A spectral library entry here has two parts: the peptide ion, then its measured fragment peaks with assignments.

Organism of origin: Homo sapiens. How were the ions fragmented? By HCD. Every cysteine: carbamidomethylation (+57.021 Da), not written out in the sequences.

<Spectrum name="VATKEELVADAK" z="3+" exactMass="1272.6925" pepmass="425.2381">
<masses>122.082 129.103 130.087 136.076 141.102 143.118 145.097 147.113 155.118 169.098 171.113 173.092 185.165 187.072 200.140 201.124 212.140 218.150 230.150 240.134 276.166 283.176 286.141 333.177 341.181 341.218 357.176 359.192 372.177 386.207 404.214 406.922 430.230 433.202 501.779 503.283 511.284 513.340 552.301 559.272 573.322 578.814 583.307 584.383 587.821 591.270 601.319 616.366 640.335 658.339 672.362 681.431 700.385 727.402 745.411 753.416 771.425 785.406 856.447 874.453 886.456 939.477 957.491 1002.550</masses>
<heights>51 679 96 25 41 496 30 185 16 65 332 38 16 27 122 64 59 999 166 33 32 32 65 117 27 110 27 46 26 32 423 28 45 17 31 389 29 150 113 32 27 41 16 22 142 34 70 119 49 154 39 190 43 16 138 111 293 43 53 396 97 29 102 26</heights>
<annotation>"" "y_1-H2O" "y_1-NH3" "" "" "a_2" "internal AT-CO" "y_1" "" "" "b_2" "internal AT" "" "internal AD" "y_2-H2O" "y_2-NH3" "internal TK-H2O" "y_2" "internal TK" "" "" "" "internal VAD" "y_3" "internal TKE-H2O" "" "internal VADA" "internal TKE" "internal EEL" "y_4-H2O" "y_4" "" "internal ATKE" "" "y_9²⁺" "y_5" "b_5-H2O" "" "y_10²⁺" "" "" "y_11-H2O²⁺" "" "" "y_11²⁺" "" "" "y_6" "b_6-H2O" "b_6" "" "" "" "y_7-H2O" "y_7" "b_7-H2O" "b_7" "" "y_8-H2O" "y_8" "" "" "" "y_9"</annotation>
</Spectrum>
Confidence: 99%

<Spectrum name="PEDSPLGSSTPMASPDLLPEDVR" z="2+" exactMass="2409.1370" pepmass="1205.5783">
<masses>110.829 142.098 153.103 155.082 158.093 167.082 175.119 183.150 199.108 227.103 257.161 263.139 274.158 274.188 280.166 313.023 337.187 342.130 355.199 389.213 406.211 411.149 413.203 429.161 443.290 494.264 507.258 525.267 526.218 593.297 598.285 611.310 612.305 615.311 621.289 639.294 678.320 696.330 728.398 747.326 750.294 765.341 783.362 835.358 841.477 935.413 953.419 956.515 971.437 991.997 1053.556 1140.597 1167.558 1211.639 1422.704 1439.723 1540.776 1541.798 1542.773 1627.810 1714.849 1771.845 1772.871 2370.936</masses>
<heights>25 23 43 23 35 41 215 111 130 188 47 27 38 999 26 25 43 252 107 87 28 42 40 191 83 35 41 27 82 24 32 58 36 862 24 36 68 27 220 27 29 31 39 26 347 45 45 33 95 25 483 315 37 108 32 643 93 94 31 120 39 45 89 32</heights>
<annotation>"" "" "" "" "y_1-NH3" "" "y_1" "" "a_2" "b_2" "y_2-NH3" "" "" "y_2" "" "" "" "b_3" "internal SPLG" "y_3" "" "b_4-H2O" "internal DSPL" "b_4" "" "" "" "" "b_5" "" "y_5-NH3" "" "" "y_5" "b_6-H2O" "b_6" "b_7-H2O" "b_7" "y_6" "" "" "b_8-H2O" "b_8" "" "y_7" "" "b_10-H2O" "y_8" "b_10" "" "y_9" "y_10" "" "y_11" "y_13-NH3" "y_13" "y_14" "" "" "y_15" "y_16" "y_17" "" ""</annotation>
</Spectrum>
Confidence: 99%

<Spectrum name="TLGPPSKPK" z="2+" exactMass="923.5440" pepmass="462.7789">
<masses>126.833 127.086 129.102 130.065 131.899 142.122 143.117 147.113 155.081 158.700 171.112 185.091 187.144 203.673 215.138 216.134 222.123 224.103 226.119 226.154 234.123 244.165 252.134 254.150 272.160 278.676 290.454 294.144 296.159 311.172 312.290 313.186 318.196 321.155 327.202 339.165 354.250 355.712 372.261 388.318 393.702 404.593 410.239 412.256 423.249 445.711 449.247 459.293 467.259 467.782 538.335 556.343 634.727 653.396 676.288 689.329 692.412 695.609 710.417 711.535 727.452 811.100 823.503 865.164</masses>
<heights>11 208 93 11 19 15 43 17 164 11 12 18 999 12 152 37 17 11 12 47 25 86 82 21 43 16 11 19 12 16 11 142 26 31 127 93 11 40 36 17 11 12 91 18 12 13 19 30 126 12 30 323 12 150 18 13 21 12 412 12 12 13 18 16</heights>
<annotation>"" "internal GP-CO" "y_1-H2O" "" "" "" "internal LG-CO" "y_1" "internal GP" "" "internal LG" "internal PS" "a_2" "" "b_2" "internal SK" "" "" "" "y_2-H2O" "" "y_2" "internal GPP" "b_3-H2O" "b_3" "y_5²⁺" "" "" "" "" "" "internal PSK" "y_6-H2O²⁺" "" "y_6²⁺" "internal GPPS" "y_3-H2O" "y_7²⁺" "y_3" "" "" "" "internal PPSK" "y_8²⁺" "" "" "" "y_4" "" "" "y_5-H2O" "y_5" "" "y_6" "" "" "y_7-H2O" "" "y_7" "" "" "" "y_8" ""</annotation>
</Spectrum>
Confidence: 99%